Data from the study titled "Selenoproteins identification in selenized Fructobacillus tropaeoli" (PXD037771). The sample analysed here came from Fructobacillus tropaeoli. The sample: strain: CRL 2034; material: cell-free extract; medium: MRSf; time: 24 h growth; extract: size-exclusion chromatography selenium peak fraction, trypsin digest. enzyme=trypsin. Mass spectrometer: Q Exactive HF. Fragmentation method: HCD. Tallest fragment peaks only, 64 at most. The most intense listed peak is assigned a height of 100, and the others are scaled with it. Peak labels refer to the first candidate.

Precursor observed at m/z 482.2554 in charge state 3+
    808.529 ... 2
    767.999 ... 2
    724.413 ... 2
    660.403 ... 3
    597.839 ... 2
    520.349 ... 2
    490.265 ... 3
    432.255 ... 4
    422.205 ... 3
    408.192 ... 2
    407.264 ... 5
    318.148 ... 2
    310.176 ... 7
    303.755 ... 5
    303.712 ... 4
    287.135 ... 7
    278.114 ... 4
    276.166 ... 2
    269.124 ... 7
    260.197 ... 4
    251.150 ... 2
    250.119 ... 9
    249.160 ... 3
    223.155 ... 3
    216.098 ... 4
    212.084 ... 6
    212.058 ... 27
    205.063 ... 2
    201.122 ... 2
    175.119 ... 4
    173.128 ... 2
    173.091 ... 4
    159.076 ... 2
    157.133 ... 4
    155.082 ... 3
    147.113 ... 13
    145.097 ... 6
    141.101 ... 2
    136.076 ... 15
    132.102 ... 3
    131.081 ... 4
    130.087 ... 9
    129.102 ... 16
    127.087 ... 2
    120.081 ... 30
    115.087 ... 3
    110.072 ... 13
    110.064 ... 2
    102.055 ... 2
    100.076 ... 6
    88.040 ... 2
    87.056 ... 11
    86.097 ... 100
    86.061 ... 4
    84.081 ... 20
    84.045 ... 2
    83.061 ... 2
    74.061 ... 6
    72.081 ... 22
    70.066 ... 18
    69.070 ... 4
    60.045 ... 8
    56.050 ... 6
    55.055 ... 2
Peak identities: 60.045: immonium S, 74.061: y1++, 84.081: immonium K-NH3, 86.097: immonium L/I, 87.056: immonium N, 120.081: immonium F, 129.102: y1-H2O, 130.087: y1-NH3, 131.081: int(SA-CO), 136.076: immonium Y, 145.097: a2, 147.113: y1, 155.082: b2-H2O, 159.076: int(SA), 173.091: b2, 173.128: int(LS-CO), 201.122: int(LS), 205.063: int(GM(ox)), 216.098: int(TN), 250.119: int(NY-CO), 260.197: y2, 269.124: b3-H2O, 278.114: int(NY), 287.135: b3, 318.148: int(GM(ox)I), 407.264: y3, 408.192: int(M(ox)IF), 520.349: y4, 724.413: y6
ID: ATNYLSAGM(ox)IFLK
Probability: 99%
Formula: C66H105N15O19S
Monoisotopic mass: 1443.7432 Da
Precursor error: +0.8 ppm
Explained intensity: 63%
Backbone bonds with an ion: 7 of 12
Source protein: Phosphoketolase (FTRO_0080320, A0A3F3H105)
Residues: 19-31
Organism: Fructobacillus tropaeoli
Residues the ladder does not order: A1-T2, Y4-A7, G8-M9